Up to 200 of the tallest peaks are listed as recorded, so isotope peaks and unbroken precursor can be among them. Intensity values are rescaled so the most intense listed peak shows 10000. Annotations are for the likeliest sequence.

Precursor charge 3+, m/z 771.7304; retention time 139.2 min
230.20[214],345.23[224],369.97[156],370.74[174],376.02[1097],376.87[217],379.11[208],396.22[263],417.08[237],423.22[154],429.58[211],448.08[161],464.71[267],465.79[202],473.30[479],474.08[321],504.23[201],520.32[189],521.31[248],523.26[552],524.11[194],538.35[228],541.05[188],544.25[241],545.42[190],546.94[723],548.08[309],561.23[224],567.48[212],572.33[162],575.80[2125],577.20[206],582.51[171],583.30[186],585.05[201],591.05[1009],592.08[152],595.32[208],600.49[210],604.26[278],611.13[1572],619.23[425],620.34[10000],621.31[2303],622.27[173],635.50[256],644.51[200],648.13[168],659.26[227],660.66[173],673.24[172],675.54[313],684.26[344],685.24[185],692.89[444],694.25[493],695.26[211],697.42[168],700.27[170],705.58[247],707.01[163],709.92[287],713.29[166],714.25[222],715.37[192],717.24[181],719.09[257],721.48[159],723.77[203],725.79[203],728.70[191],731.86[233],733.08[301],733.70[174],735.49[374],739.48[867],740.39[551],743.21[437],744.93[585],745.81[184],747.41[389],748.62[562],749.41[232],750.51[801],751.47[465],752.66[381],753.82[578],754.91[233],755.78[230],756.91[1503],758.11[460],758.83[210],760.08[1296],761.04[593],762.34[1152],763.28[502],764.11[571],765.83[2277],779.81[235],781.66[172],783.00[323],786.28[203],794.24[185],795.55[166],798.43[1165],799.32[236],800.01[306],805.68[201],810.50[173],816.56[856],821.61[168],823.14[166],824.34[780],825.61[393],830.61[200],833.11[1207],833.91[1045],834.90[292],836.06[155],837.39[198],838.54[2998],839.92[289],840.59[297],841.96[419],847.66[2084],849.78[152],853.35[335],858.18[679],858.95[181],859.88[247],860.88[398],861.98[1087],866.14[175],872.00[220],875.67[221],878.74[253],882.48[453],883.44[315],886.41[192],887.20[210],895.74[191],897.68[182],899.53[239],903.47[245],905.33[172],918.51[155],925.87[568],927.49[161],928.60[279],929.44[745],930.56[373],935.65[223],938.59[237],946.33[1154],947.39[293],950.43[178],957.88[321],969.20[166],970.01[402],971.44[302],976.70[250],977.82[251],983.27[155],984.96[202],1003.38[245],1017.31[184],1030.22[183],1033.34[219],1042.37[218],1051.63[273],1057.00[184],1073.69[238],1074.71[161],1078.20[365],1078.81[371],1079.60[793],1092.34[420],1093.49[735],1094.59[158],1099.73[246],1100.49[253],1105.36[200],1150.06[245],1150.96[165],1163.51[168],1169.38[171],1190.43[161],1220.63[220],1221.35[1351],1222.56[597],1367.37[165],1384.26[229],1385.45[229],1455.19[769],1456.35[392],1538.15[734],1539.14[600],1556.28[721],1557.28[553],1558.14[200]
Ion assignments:
  376.02 y1
  523.26 y2
  620.34 y3
  929.44 y6
  1092.34 y7
  861.98 y13 2+
  591.05 b3
  833.11 b5
  946.33 b6
  575.80 b8 2+
  1221.35 b9
  847.66 b13 2+
  611.13 b9 2+ or y9 2+
  838.54 b13-H2O 2+ or b13-NH3 2+
  765.83 parent-H2O 3+
  376.87 y1 M+1
  524.11 y2 M+1
  592.08 b3 M+1
  621.31 y3 M+1
  930.56 y6 M+1
  947.39 b6 M+1
Likeliest peptide: (tmt)-DMDNQIFGAYATHPFK(tmt) 0.99
Modified residues: a TMT 6/10/11-plex tag on the N-terminus and a TMT 6/10/11-plex tag on K16
Monoisotopic mass: 2312.1665 Da
Error: +1.2 ppm
Intensity explained: 37%
Neutral mass: 2312.169 Da
Stretches of unproven order: D1-D3, N4-Q5, F7-G8, A11-H13

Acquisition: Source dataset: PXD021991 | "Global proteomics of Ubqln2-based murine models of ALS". Species listed for the study: Homo sapiens and Mus musculus. The study asks how loss or mutation of the proteasome shuttle UBQLN2, linked to familial ALS/FTD, changes the proteome of mouse neural tissue. This dataset is one TMT10-plex of hippocampus from Ubqln2 knockout and wild-type littermate male mice. It was split into 12 high-pH reversed-phase fractions, each analysed by SPS-MS3. Sample details: material: hippocampus; tmt channels: Ubqln2 knockout and wild type littermates mixed; method: TMT10-plex SPS-MS3, Orbitrap Fusion; fraction: 11. The digestion used trypsin. Note that fragmentation was by CID. Fragment tolerance: 0.5 m/z.